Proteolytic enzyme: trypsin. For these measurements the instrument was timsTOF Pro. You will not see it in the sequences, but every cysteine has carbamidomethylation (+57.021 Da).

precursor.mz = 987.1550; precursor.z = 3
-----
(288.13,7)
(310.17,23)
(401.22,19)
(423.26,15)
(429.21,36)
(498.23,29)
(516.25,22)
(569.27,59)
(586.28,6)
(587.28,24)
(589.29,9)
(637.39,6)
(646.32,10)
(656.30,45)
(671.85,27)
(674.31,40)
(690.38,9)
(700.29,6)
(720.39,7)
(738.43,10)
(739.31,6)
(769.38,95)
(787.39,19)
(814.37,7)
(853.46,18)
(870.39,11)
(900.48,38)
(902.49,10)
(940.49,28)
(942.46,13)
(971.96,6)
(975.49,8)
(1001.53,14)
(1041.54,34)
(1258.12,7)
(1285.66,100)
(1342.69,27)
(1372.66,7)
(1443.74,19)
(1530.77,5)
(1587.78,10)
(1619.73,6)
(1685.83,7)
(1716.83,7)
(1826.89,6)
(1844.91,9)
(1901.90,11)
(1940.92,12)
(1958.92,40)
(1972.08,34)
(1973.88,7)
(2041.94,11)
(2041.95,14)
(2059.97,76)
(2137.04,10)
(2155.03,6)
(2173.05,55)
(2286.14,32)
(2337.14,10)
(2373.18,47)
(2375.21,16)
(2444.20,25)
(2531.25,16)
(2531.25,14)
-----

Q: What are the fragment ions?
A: y2 (310.17), a4 (401.22), y3 (423.26), b4 (429.21), b5-H2O (498.23), b5 (516.25), b6-H2O (569.27), b6 (587.28), y5 (637.39), b7-H2O (656.30), y12++ (671.85), b7 (674.31), y6 (738.43), b8-H2O (769.38), b8 (787.39), y7 (853.46), b9 (900.48), y8 (940.49), y18-H2O++ (942.46), b10 (1001.53), y9 (1041.54), y11 (1285.66), y12 (1342.69), b14 (1372.66), y13 (1443.74), y14 (1530.77), y15 (1587.78), y16 (1716.83), y17-H2O (1826.89), y18 (1901.90), y19-H2O (1940.92), y19 (1958.92), y20-H2O (2041.95), y20 (2059.97), y21-H2O (2155.03), y21 (2173.05), y22 (2286.14), y23 (2373.18), y24 (2444.20), y25 (2531.25)

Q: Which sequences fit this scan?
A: [Gln->pyro-Glu]-QVAFSASLLTGGQEGSTGPFTSDTTLIYK [firm]

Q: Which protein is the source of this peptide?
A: Complement C1q tumor necrosis factor-related protein 3-like (LOC116036426, A0A8C9XI89, Sander lucioperca), residues 70 to 98.